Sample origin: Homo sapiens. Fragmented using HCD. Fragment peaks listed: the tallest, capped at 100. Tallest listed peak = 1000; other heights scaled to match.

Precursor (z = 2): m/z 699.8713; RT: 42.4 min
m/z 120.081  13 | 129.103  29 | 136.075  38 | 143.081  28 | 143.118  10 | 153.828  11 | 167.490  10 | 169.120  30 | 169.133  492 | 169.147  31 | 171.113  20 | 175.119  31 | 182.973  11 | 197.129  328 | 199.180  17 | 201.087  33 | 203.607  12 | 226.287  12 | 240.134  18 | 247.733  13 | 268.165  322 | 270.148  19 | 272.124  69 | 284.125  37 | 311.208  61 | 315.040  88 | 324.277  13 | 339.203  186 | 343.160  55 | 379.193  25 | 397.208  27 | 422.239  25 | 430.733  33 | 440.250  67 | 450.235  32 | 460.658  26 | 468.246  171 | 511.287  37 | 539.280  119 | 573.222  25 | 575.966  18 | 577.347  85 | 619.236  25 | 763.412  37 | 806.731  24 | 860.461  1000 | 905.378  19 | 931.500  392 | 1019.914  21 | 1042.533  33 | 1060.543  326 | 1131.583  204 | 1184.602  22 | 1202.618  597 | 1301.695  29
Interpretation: PVAAEAPGEAFLAR
Conf.: near certain
Monoisotopic mass: 1397.7303 Da; Share of listed intensity explained: 89%
Fragment assignments:
860.461 y8
1202.618 y12
169.133 a2
931.500 y9
197.129 b2
1060.543 y10
268.165 b3
1131.583 y11
339.203 b4
468.246 b5
539.280 b6
577.347 y5
272.124 AAE internal
440.250 a5
311.208 a4
343.160 AAEA internal
284.125 PGE internal
511.287 a6
763.412 y7
430.733 y8^2+
201.087 AE internal
1042.533 y10-18
450.235 b5-18
175.119 y1
1301.695 y13
143.081 AA internal
1184.602 y12-18
171.113 VA internal
120.081 imm. F
143.118 VA-28 internal